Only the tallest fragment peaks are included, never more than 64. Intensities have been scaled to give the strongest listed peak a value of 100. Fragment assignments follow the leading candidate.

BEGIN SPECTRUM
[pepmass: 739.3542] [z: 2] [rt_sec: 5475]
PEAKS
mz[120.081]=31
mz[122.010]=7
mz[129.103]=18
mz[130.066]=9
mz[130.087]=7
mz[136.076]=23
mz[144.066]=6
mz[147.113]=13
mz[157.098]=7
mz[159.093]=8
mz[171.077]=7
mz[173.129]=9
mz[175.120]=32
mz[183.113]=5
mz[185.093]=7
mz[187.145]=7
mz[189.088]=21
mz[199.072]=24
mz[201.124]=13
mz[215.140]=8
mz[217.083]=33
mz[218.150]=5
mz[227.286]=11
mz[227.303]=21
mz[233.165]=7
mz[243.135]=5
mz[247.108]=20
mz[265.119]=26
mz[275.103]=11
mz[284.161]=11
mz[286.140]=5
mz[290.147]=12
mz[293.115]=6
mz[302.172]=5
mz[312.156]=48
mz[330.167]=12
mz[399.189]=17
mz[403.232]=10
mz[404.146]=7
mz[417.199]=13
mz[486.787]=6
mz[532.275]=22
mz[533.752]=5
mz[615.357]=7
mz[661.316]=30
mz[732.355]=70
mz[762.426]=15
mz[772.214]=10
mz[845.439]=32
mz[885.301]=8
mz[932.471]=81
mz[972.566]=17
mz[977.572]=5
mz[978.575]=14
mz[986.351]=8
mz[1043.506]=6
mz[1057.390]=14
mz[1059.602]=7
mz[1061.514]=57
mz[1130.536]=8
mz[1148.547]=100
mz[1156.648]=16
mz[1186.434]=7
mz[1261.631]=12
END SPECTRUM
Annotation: 175.120: y1, 290.147: y2, 403.232: y3, 532.275: y4, 661.316: y5, 732.355: y6, 845.439: y7, 932.471: y8, 1061.514: y9, 1148.547: y10, 1261.631: y11, 217.083: b2, 330.167: b3, 417.199: b4, 1043.506: y9-H2O, 1130.536: y10-H2O, 199.072: b2-H2O, 312.156: b3-H2O, 399.189: b4-H2O, 189.088: a2, 302.172: a3, 173.129: int LS-CO, 183.113: int LS-H2O, 187.145: int TL-CO, 201.124: int LS, 215.140: int TL, 243.135: int EI
Leading candidate: DTLSESLAEEIDR - 0.99
Bonds covered: 11 of 12
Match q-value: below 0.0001
Neutral mass: 1476.694 Da

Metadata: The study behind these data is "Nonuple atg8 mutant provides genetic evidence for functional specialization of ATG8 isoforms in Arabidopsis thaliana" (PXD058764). The sample was obtained from Arabidopsis thaliana. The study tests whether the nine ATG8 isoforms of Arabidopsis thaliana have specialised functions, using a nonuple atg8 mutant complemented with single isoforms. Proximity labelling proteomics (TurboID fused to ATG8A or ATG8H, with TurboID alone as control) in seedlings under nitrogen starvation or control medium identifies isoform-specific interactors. Sample details: strain: Col-0; material: seedlings, 7-day-old; extract: streptavidin pull-down of biotinylated proteins, on-bead trypsin digest. The protease used was trypsin. Setup: Orbitrap Exploris 480, HCD.